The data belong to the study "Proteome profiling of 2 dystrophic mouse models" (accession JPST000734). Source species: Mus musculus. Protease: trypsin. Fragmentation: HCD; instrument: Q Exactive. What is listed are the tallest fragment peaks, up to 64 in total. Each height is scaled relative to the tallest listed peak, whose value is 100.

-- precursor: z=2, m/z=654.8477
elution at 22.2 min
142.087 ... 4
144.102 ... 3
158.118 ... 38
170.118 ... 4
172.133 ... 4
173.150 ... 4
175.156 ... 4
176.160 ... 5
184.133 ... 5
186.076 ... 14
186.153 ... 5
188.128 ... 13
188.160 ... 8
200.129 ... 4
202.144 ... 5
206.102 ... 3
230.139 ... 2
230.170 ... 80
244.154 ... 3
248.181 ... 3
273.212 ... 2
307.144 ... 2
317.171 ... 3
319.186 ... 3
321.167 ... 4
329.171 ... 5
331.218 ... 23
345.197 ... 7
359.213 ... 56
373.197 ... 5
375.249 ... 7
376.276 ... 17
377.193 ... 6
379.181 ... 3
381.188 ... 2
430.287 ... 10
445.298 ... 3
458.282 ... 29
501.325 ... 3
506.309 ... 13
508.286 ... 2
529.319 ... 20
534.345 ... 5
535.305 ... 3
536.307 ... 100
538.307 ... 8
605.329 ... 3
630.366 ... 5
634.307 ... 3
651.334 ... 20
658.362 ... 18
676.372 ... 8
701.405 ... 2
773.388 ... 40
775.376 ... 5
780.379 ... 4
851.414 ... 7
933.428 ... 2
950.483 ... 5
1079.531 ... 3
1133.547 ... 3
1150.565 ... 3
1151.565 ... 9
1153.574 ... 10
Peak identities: whole tag at 230.170, a1 at 331.218, b1 at 359.213, y1 at 376.276, a2 at 430.287, b2 at 458.282, a3 at 501.325, b3 at 529.319, y2 at 536.307, a4 at 630.366, y3-NH3 at 634.307, y3 at 651.334, b4 at 658.362, b5 at 773.388, y4 at 780.379, y5 at 851.414, b6 at 933.428, y6 at 950.483
Best match: (tmt)-EVAEN(deam)C(cam)K(tmt), 0.99
Modifications: a TMT 6/10/11-plex tag on the N-terminus, deamidation on N5, carbamidomethylation on C6 and a TMT 6/10/11-plex tag on K7 | Formula: C49[13C]8H95N11[15N]2O19S | Calculated monoisotopic mass: 1307.6797 Da | Precursor mass error: +0.9 ppm | Intensity explained: 63% | Backbone bonds with an ion: 6 of 6 | Protein: Isocitrate dehydrogenase [NAD] subunit alpha, mitochondrial (Idh3a, Q9D6R2) | Location: 217-223 | Taxon: Mus musculus | Neutral mass: 1307.681 Da | Stretches of unproven order: none